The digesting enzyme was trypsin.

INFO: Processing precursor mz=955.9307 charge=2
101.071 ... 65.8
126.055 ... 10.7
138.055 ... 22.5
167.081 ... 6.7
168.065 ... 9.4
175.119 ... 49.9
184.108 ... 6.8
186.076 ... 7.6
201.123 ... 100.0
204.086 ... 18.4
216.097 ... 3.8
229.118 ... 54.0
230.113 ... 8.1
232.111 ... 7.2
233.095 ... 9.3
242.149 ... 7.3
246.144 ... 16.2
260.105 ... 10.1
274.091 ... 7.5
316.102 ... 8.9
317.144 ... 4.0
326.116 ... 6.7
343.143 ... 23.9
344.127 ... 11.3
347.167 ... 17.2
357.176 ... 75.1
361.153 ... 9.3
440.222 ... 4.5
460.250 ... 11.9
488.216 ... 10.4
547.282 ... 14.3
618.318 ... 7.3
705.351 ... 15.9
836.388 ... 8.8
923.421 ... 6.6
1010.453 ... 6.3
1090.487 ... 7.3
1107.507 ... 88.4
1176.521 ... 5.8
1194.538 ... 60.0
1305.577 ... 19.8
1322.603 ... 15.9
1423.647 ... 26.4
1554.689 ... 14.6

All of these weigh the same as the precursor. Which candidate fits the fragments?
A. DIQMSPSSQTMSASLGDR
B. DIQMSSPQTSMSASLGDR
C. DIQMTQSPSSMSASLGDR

Option: C; peptide: DIQMTQSPSSMSASLGDR. Matching the b and y ions to the spectrum gives 12 for A, 13 for B and 17 for C.

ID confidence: very strong
Peak annotations:
imm. Q 101.071
y1 175.119
a2 201.123
internal-QS 216.097
b2 229.118
internal-TQ 230.113
internal-QM-CO 232.111
internal-MT 233.095
internal-IQ 242.149
internal-QM 260.105
internal-TQS 317.144
internal-QMT-H2O 343.143
y3 347.167
b3 357.176
internal-QMT 361.153
y4 460.250
b4 488.216
y5 547.282
y6 618.318
y7 705.351
y8 836.388
y9 923.421
y10 1010.453
y11-NH3 1090.487
y11 1107.507
y12-H2O 1176.521
y12 1194.538
y13-NH3 1305.577
y13 1322.603
y14 1423.647
y15 1554.689